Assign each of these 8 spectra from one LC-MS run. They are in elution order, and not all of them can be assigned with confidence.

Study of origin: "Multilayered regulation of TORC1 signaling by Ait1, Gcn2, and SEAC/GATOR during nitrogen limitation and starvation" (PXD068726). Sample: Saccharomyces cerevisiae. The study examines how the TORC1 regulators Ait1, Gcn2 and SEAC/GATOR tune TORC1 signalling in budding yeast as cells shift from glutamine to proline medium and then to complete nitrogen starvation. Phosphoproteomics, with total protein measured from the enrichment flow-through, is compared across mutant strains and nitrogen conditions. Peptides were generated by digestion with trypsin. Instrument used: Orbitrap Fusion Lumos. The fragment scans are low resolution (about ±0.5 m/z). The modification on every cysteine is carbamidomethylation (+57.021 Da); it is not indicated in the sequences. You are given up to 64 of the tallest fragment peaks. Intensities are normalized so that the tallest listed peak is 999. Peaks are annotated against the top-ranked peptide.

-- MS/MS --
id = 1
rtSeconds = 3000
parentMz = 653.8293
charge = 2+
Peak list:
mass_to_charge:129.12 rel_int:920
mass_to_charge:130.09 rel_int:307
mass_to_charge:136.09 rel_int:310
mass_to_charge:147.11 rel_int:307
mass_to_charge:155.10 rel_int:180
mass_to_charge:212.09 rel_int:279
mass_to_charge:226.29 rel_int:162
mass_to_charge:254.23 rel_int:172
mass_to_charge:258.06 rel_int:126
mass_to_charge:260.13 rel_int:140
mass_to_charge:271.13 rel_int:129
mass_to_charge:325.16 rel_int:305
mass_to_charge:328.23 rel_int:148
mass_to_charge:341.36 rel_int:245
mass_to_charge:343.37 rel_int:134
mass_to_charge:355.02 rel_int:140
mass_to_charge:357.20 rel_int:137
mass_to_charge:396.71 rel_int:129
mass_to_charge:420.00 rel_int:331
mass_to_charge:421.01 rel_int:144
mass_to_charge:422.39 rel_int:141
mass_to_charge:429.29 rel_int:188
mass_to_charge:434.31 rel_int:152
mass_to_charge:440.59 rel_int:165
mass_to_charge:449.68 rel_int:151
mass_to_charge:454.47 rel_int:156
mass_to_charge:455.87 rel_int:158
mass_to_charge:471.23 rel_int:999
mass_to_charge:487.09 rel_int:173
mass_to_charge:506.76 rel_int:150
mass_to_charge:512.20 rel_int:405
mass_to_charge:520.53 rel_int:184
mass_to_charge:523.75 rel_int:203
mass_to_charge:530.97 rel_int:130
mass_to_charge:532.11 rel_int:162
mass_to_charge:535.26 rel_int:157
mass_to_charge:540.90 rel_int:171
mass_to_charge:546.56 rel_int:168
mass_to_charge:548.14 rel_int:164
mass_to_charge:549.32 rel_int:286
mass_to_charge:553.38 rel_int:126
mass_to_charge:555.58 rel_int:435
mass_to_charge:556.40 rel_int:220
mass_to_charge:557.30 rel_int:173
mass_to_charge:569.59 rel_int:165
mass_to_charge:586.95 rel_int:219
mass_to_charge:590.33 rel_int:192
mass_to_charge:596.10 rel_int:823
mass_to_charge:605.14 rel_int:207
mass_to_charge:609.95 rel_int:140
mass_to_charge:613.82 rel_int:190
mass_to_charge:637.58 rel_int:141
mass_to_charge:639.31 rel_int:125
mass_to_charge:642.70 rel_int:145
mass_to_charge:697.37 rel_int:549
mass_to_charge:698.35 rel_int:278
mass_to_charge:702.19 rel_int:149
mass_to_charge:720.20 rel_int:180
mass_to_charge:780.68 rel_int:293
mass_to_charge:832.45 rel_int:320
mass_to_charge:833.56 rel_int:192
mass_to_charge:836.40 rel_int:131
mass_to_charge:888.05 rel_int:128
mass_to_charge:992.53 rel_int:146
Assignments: 129.12 = y1-H2O+ | 147.11 = y1+ | 254.23 = b3-NH3+ | 260.13 = y2+ | 271.13 = b3+ | 325.16 = b4-NH3+ | 357.20 = y3-NH3+ | 429.29 = b5+ | 471.23 = y4+ | 512.20 = b6-H3PO4+ | 697.37 = y6+ | 698.35 = y6+ M+1 | 836.40 = b8+
Suggested sequence: KAAAST[+79.9663]PEPNLK
Assignment confidence: fairly confident, 95%
Molecular formula: C53H92N15O21P
Bond coverage: 6 of 11
From protein: Actin cytoskeleton-regulatory complex protein SLA1 (SLA1, P32790)
Position in protein: 813-824

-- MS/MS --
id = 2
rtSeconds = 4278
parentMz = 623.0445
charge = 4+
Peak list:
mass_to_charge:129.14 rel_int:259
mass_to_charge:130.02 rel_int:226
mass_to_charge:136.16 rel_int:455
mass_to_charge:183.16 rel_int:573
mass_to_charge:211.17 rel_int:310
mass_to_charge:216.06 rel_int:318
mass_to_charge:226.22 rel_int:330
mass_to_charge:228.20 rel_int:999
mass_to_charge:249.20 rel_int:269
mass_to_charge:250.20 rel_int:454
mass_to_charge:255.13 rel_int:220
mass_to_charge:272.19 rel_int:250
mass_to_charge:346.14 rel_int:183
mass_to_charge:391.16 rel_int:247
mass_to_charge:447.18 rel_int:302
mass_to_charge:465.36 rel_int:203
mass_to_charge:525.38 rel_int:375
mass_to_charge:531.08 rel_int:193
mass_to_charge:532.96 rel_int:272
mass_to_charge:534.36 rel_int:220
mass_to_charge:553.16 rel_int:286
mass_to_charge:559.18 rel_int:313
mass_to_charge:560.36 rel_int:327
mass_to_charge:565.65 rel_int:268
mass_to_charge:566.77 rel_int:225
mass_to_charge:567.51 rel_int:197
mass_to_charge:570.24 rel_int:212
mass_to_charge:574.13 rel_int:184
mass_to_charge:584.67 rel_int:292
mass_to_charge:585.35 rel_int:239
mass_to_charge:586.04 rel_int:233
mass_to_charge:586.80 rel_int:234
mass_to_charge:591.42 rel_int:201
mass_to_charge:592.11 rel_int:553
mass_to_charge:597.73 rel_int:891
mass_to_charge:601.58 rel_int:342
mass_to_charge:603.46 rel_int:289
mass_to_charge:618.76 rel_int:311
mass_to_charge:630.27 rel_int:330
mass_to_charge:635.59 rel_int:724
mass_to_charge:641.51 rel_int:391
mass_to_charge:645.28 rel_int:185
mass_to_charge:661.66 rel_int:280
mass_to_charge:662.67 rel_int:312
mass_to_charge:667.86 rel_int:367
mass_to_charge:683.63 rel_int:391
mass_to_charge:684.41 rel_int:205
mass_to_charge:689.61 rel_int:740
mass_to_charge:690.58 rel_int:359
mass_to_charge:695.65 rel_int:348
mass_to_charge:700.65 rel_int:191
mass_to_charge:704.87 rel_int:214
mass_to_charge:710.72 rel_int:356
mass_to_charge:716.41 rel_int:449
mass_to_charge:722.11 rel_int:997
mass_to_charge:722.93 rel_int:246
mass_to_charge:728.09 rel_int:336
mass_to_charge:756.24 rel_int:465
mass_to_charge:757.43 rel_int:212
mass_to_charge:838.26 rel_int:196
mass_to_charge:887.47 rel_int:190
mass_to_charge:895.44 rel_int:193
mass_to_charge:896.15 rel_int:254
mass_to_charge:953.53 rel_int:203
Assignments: 136.16 = immonium Y | 228.20 = b2+ | 255.13 = y2-NH3+ | 272.19 = y2+ | 391.16 = b3+ | 585.35 = y5+ | 597.73 = b15+++ | 618.76 = parent-H2O++++ | 700.65 = y18+++ | 756.24 = y7+ | 757.43 = y7+ M+1 | 896.15 = b15++
Suggested sequence: LNYLNSS[+79.9663]KRSSVS[+79.9663]HGNEAIPR
Assignment confidence: doubtful, 15%
Competing matches: LNYLNS[+79.9663]SKRSSVS[+79.9663]HGNEAIPR, doubtful, 15%; LNYLNSSKRS[+79.9663]SVS[+79.9663]HGNEAIPR, doubtful, 15%; LNYLNSSKRSS[+79.9663]VS[+79.9663]HGNEAIPR, doubtful, 10%
The site of the modification is ambiguous.

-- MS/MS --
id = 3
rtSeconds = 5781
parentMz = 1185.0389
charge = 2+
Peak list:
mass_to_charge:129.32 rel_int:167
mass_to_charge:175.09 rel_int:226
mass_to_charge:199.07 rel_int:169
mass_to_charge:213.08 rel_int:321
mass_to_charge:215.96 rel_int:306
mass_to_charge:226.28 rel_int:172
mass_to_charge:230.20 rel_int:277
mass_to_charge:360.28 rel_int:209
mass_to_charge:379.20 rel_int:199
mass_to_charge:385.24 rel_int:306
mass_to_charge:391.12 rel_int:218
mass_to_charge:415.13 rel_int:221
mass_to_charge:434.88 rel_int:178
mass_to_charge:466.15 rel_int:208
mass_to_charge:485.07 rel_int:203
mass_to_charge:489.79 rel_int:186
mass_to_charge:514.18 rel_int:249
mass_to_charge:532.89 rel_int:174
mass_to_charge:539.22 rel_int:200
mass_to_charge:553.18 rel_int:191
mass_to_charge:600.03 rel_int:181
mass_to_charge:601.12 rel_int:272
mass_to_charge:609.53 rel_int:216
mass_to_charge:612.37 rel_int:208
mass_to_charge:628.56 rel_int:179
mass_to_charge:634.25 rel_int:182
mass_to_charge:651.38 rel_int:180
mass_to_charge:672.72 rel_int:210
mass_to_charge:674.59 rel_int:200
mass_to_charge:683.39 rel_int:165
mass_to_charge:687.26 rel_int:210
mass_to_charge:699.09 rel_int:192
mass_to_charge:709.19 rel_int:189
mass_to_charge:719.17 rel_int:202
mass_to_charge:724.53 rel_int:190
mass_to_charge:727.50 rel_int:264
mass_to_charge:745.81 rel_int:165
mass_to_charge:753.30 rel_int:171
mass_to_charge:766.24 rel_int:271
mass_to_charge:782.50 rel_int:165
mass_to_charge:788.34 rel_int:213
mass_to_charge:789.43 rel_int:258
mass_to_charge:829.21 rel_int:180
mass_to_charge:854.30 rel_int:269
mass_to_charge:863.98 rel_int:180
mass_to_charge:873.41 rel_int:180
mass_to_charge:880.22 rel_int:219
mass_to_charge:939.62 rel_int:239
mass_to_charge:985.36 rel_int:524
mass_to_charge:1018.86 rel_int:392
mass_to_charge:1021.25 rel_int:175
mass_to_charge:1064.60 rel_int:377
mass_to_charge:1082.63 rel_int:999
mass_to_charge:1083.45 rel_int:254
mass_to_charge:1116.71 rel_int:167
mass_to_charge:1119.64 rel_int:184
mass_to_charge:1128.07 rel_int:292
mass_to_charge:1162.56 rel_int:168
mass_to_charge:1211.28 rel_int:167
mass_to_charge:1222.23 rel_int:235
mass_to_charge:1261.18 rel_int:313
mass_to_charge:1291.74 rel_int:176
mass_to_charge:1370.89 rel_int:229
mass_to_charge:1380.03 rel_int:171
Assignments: 175.09 = y1+ | 215.96 = a3+ | 385.24 = y3+ | 514.18 = y4+ | 601.12 = y5+ | 687.26 = b7+ | 788.34 = b8+ | 985.36 = y9+ | 1082.63 = y10+ | 1083.45 = y10+ M+1
Suggested sequence: SGVNTLDTSSSS[+79.9663]APPSEASEPLR
Assignment confidence: doubtful, 30%
Competing matches: SGVNTLDTSSS[+79.9663]SAPPSEASEPLR, doubtful, 15%; SGVNTLDTSS[+79.9663]SSAPPSEASEPLR, doubtful, 15%; S[+79.9663]GVNTLDTSSSSAPPSEASEPLR, doubtful, 10%
The site of the modification is ambiguous.

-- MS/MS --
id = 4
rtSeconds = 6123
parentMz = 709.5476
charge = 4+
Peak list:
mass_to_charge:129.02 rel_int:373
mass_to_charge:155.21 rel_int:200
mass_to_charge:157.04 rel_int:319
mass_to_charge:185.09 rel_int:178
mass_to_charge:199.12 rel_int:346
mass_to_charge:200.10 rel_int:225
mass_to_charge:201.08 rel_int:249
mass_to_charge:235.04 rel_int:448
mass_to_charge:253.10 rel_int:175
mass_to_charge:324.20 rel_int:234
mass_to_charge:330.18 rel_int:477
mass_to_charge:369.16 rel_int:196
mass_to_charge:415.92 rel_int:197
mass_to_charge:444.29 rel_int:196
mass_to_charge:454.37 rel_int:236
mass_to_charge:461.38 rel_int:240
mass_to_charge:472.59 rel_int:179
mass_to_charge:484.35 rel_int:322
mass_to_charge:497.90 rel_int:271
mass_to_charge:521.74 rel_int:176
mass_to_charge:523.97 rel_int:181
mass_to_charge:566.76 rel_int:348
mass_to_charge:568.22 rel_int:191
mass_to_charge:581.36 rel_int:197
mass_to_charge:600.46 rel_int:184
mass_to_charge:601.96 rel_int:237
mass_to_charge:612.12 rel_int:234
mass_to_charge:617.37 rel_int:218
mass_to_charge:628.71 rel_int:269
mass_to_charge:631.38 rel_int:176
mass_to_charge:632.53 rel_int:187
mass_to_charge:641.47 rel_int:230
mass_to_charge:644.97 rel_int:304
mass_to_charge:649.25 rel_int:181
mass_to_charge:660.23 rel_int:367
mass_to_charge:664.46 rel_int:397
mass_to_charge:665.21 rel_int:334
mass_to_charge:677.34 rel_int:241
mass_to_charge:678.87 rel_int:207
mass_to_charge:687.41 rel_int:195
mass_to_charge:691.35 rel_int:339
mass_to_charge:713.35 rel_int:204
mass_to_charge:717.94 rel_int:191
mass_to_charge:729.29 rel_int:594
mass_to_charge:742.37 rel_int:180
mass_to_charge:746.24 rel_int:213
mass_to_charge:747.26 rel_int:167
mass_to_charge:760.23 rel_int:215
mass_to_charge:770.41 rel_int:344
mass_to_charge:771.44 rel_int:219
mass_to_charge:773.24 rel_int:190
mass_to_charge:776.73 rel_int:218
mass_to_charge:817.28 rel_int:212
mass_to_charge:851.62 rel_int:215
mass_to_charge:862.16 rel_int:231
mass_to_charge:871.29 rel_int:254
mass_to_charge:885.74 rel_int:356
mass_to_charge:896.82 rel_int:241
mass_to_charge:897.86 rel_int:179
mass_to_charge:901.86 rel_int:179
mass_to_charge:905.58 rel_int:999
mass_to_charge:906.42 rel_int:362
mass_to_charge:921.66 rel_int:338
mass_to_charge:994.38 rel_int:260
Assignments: 157.04 = y1-H2O+ | 185.09 = y3++ | 235.04 = b2+ | 330.18 = b3-H2O+ | 369.16 = y3+ | 454.37 = y8++ | 461.38 = b4+ | 497.90 = y9++ or y4+ | 628.71 = y11++ | 641.47 = b13-H3PO4++ | 664.46 = y12++ | 713.35 = y6+ | 729.29 = y13++ | 770.41 = y7+ | 771.44 = y7+ M+1 | 896.82 = y25+++ | 921.66 = b17++ | 994.38 = y9+
Suggested sequence: FSIIAGGS[+79.9663]PSS[+79.9663]SQEAFDSHGNTEHGR
Assignment confidence: doubtful, 30%
Competing matches: FSIIAGGS[+79.9663]PSSS[+79.9663]QEAFDSHGNTEHGR, doubtful, 25%; FSIIAGGS[+79.9663]PS[+79.9663]SSQEAFDSHGNTEHGR, doubtful, 20%; FSIIAGGSPS[+79.9663]S[+79.9663]SQEAFDSHGNTEHGR, doubtful, 5%
The site of the modification is ambiguous.
From protein: Vacuolar zinc transporter ZRC1 (ZRC1, P20107)
Position in protein: 386-411

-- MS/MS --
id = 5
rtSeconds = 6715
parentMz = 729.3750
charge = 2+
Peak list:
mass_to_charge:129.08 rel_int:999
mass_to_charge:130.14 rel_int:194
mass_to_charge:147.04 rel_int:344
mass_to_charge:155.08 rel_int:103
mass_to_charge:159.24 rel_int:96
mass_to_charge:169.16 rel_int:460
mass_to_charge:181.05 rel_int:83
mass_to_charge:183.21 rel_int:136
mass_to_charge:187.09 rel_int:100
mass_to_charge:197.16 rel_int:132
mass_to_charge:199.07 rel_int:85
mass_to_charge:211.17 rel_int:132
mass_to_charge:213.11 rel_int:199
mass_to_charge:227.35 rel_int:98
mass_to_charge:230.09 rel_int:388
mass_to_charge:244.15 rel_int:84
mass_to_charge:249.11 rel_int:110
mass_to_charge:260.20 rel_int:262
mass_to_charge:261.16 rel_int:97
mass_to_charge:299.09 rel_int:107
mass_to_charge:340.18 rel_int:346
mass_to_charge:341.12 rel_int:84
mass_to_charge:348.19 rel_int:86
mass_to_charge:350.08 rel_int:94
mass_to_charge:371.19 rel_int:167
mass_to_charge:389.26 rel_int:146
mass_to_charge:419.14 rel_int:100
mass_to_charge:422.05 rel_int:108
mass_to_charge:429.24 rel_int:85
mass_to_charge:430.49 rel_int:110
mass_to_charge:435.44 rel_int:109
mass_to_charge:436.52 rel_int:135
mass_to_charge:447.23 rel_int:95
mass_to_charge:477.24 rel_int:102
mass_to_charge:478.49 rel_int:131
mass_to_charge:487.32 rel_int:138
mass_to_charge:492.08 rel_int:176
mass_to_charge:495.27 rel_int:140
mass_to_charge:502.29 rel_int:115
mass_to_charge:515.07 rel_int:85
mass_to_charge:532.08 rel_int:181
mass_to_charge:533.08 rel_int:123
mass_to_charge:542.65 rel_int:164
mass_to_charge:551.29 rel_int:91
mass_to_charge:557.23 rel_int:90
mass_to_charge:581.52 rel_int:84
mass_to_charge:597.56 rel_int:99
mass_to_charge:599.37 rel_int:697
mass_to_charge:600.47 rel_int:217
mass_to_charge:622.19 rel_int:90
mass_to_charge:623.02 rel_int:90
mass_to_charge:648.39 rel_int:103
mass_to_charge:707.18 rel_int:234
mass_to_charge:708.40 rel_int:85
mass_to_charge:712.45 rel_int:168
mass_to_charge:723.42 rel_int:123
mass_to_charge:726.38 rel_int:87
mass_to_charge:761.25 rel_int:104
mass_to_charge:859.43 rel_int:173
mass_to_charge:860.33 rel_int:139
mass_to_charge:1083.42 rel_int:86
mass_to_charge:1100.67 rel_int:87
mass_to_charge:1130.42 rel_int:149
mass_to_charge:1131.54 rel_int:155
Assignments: 129.08 = y1-H2O+ | 147.04 = y1+ | 213.11 = b2-NH3+ | 230.09 = b2+ | 260.20 = y2+ | 299.09 = b3-H3PO4+ | 371.19 = y3-H2O+ | 389.26 = y3+ | 430.49 = y7++ or b7++ | 502.29 = y4+ | 599.37 = y5+ | 600.47 = y5+ M+1 | 648.39 = b6-H3PO4+ | 712.45 = y6+ | 761.25 = b7-H3PO4+ | 859.43 = y7+ or b7+ | 1100.67 = b10-H3PO4+
Suggested sequence: TKS[+79.9663]SDFLPIELK
Assignment confidence: leaning, 80%
Competing matches: TKSS[+79.9663]DFLPIELK, doubtful, 20%
The site of the modification is ambiguous.
From protein: Protein SBE22 (SBE22, P38814)
Position in protein: 457-468

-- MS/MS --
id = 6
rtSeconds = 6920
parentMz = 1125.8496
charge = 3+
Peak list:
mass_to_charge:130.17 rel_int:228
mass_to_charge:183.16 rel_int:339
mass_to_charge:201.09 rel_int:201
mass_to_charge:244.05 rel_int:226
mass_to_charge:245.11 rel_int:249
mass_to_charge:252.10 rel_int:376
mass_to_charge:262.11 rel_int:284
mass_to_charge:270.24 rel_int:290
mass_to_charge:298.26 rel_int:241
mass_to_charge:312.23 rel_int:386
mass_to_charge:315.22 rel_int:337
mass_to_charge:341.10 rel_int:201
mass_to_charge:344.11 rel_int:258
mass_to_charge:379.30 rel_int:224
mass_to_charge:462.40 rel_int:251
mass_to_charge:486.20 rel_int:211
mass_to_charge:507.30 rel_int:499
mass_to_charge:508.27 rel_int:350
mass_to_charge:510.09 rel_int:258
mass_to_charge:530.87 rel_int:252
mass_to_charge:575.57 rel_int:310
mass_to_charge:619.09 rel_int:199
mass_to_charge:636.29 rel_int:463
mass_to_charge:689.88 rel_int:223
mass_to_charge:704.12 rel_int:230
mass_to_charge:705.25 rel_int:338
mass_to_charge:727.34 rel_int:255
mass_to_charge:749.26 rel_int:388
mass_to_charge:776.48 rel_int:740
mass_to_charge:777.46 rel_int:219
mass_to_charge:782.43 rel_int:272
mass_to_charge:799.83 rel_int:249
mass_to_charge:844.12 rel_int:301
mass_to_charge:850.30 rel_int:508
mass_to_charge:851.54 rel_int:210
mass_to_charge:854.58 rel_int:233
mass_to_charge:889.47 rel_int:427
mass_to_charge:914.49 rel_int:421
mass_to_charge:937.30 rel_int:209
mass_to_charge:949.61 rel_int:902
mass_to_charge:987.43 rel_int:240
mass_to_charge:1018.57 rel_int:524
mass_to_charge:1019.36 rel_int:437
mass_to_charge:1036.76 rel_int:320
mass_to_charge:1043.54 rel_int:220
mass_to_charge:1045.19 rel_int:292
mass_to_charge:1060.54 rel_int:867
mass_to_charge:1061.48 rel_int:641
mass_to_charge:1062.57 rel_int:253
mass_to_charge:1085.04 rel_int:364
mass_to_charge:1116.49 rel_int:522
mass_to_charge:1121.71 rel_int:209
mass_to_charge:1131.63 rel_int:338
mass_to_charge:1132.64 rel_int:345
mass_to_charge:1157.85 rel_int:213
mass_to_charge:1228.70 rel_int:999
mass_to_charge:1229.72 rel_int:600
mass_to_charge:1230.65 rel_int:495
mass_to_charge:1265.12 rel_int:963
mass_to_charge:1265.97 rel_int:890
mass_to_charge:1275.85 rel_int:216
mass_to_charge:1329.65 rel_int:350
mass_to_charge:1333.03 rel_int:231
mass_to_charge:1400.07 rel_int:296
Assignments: 130.17 = y1-NH3+ | 244.05 = y2-H2O+ | 245.11 = y2-NH3+ | 252.10 = b2+ | 262.11 = y2+ | 507.30 = y4+ | 510.09 = b9-H3PO4++ | 530.87 = y9++ | 636.29 = y5+ or b5+ | 705.25 = b6-H3PO4+ | 749.26 = y6+ | 850.30 = y7+ | 889.47 = b8-H3PO4+ | 987.43 = b8+ | 1018.57 = b9-H3PO4+ | 1043.54 = y9-NH3+ | 1060.54 = y9+ | 1061.48 = y9+ M+1 | 1116.49 = b9+ | 1121.71 = y21-H2O++ | 1131.63 = y10+ | 1228.70 = y11+ | 1229.72 = y11+ M+1 | 1265.12 = b24-H3PO4++ | 1329.65 = y12+
Suggested sequence: NHQQQS[+79.9663]AIELSEASENAETPAPLTLENMDK
Assignment confidence: fairly confident, 95%
Molecular formula: C136H220N39O57PS
Bond coverage: 11 of 29
From protein: ADP-ribosylation factor guanine nucleotide-exchange factor SEC7 (SEC7, P11075)
Position in protein: 442-471

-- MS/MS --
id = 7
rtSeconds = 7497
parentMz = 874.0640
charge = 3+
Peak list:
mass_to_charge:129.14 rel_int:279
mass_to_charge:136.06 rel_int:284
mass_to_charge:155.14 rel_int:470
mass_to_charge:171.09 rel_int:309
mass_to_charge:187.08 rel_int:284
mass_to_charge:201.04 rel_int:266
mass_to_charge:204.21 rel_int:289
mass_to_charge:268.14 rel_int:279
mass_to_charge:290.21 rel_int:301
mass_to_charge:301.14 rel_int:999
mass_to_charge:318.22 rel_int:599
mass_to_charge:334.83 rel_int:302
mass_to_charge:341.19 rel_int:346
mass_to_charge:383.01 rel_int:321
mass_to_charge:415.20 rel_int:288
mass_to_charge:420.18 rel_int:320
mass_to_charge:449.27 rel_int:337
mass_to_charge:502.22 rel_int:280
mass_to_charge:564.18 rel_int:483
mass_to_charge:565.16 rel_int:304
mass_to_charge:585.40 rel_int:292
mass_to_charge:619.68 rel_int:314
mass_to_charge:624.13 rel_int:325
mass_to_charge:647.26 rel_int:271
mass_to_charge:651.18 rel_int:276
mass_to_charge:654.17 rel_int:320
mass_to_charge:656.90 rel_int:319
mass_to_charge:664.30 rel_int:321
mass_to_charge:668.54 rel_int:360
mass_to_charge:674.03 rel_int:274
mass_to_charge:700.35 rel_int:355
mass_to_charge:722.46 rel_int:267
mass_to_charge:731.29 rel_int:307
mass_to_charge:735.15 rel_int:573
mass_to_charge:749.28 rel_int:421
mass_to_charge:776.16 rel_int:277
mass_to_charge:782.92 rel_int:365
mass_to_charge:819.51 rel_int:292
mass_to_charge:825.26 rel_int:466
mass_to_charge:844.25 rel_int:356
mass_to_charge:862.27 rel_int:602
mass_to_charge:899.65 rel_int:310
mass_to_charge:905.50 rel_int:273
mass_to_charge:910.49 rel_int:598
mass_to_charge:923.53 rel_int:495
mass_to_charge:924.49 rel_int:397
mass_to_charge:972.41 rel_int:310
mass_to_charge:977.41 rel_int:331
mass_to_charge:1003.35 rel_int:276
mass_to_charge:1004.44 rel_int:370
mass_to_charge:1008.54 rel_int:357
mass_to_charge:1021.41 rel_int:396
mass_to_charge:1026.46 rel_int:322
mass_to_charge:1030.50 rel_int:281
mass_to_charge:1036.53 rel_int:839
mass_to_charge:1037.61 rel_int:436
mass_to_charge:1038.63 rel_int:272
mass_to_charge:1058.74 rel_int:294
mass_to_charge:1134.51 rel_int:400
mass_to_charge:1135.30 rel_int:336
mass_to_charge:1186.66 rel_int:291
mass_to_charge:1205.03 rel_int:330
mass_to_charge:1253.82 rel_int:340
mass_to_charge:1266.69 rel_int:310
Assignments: 129.14 = y1-H2O+ | 136.06 = immonium Y | 187.08 = y2-NH3+ | 204.21 = y2+ | 301.14 = y3+ | 420.18 = y4-H2O+ | 585.40 = y11++ | 654.17 = b5+ | 664.30 = y6+ | 819.51 = y8-NH3+ or b22-H2O+++ | 905.50 = y9-H2O+ | 923.53 = y9+ | 1003.35 = b8-H2O+ | 1021.41 = b8+ | 1036.53 = b9-H3PO4+ | 1037.61 = b9-H3PO4+ M+1 | 1134.51 = b9+
Suggested sequence: S[+79.9663]RTNDS[+79.9663]SLLPGYMDSATLLHPGK
Assignment confidence: tentative, 50%
Competing matches: SRT[+79.9663]NDS[+79.9663]SLLPGYMDSATLLHPGK, doubtful, 20%; S[+79.9663]RTNDSS[+79.9663]LLPGYMDSATLLHPGK, doubtful, 15%; S[+79.9663]RT[+79.9663]NDSSLLPGYMDSATLLHPGK, doubtful, 5%
The site of the modification is ambiguous.
From protein: Inclusion body clearance protein IML2 (IML2, P47031)
Position in protein: 378-400

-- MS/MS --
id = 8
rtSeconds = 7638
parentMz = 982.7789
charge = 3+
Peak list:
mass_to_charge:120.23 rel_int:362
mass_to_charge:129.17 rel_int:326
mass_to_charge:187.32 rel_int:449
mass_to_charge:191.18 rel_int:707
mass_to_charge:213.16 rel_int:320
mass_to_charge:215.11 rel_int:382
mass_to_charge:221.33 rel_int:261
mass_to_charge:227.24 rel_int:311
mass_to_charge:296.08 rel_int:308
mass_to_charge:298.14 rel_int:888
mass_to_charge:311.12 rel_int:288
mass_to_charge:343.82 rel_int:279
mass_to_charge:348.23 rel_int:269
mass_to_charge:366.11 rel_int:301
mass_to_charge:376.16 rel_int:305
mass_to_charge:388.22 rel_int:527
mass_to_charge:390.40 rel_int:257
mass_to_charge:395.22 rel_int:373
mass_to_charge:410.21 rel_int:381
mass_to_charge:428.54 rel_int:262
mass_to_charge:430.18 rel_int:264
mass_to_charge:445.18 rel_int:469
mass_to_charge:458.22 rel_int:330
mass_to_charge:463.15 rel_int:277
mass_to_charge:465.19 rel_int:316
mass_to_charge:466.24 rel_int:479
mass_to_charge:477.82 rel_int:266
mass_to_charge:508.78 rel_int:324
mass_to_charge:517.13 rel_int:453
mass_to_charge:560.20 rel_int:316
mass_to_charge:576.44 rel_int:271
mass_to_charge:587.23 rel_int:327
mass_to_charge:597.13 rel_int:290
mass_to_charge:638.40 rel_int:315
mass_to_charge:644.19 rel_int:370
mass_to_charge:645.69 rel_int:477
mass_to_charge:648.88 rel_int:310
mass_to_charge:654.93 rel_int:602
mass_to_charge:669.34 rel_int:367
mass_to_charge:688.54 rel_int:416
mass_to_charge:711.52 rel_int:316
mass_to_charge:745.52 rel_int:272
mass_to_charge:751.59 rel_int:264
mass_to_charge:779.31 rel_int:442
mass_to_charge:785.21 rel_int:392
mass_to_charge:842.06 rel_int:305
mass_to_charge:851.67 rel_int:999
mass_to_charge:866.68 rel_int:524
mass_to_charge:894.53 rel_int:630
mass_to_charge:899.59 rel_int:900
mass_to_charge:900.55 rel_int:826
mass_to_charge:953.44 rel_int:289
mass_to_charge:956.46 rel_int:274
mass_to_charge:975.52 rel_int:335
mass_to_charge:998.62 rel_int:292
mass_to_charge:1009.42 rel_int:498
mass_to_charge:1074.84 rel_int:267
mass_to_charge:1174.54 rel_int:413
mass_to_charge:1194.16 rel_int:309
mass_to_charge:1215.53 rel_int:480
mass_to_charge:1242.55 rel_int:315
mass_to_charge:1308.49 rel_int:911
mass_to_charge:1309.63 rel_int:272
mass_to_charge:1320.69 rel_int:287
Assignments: 120.23 = immonium F | 191.18 = a2+ | 348.23 = b3+ | 376.16 = y3+ | 390.40 = y7++ | 430.18 = y4-NH3+ | 654.93 = y12++ | 711.52 = y13++ | 745.52 = y20-H2O+++ | 751.59 = y20+++ | 779.31 = y7+ | 894.53 = y8+ | 953.44 = y25-H2O+++ or y25-NH3+++ | 1009.42 = y9+ | 1308.49 = y12+ | 1309.63 = y12+ M+1
Suggested sequence: AFESFLRPPST[+79.9663]PDLPSDDDNFAANSR
Assignment confidence: tentative, 45%
Competing matches: AFESFLRPPS[+79.9663]TPDLPSDDDNFAANSR, doubtful, 25%; AFES[+79.9663]FLRPPSTPDLPSDDDNFAANSR, doubtful, 20%
The site of the modification is ambiguous.
From protein: Uncharacterized protein YLR149C (YLR149C, Q99296)
Position in protein: 636-661